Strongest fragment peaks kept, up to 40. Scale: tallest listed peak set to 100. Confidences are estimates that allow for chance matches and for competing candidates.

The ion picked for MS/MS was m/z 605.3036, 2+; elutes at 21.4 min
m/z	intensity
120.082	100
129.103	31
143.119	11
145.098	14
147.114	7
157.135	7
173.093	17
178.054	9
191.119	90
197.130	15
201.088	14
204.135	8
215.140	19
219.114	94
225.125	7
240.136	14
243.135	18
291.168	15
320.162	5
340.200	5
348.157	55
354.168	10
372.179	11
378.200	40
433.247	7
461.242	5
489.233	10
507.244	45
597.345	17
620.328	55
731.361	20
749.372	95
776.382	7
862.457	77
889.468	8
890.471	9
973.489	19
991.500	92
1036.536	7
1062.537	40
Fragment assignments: 120.082 -> Imm-F, 129.103 -> y1-H2O, 147.114 -> y1, 173.093 -> internal AE-CO, 191.119 -> a2, 201.088 -> internal AE, 204.135 -> y2, 215.140 -> internal EI-CO, 219.114 -> b2, 225.125 -> internal EI-H2O, 243.135 -> internal EI, 291.168 -> y3, 320.162 -> a3, 348.157 -> b3, 354.168 -> internal EIE-H2O, 372.179 -> internal EIE, 378.200 -> y4, 433.247 -> a4, 461.242 -> b4, 489.233 -> y5-H2O, 507.244 -> y5, 620.328 -> y6, 731.361 -> y7-H2O, 749.372 -> y7, 862.457 -> y8, 973.489 -> y9-H2O, 991.500 -> y9, 1062.537 -> y10
Best hit: FAEIEIESSGK, 0.99
Mods: none | Molecular formula: C53H84N12O20 | Precursor error: +0.1 ppm | Intensity explained: 89% | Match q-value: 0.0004 | Observed mass: 1208.593 Da | Stretches of unproven order: none

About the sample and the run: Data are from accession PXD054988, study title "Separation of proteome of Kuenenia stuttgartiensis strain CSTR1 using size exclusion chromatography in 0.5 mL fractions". The origin of the sample is Candidatus Kuenenia stuttgartensis. Experimental condition: run type: fraction series; strain: CSTR1; material: cell extract; extract: size exclusion fraction F4 (0.5 mL); fraction: F4. Protease used: trypsin. The peptide ions were fragmented by HCD; the mass spectrometer was Orbitrap Fusion.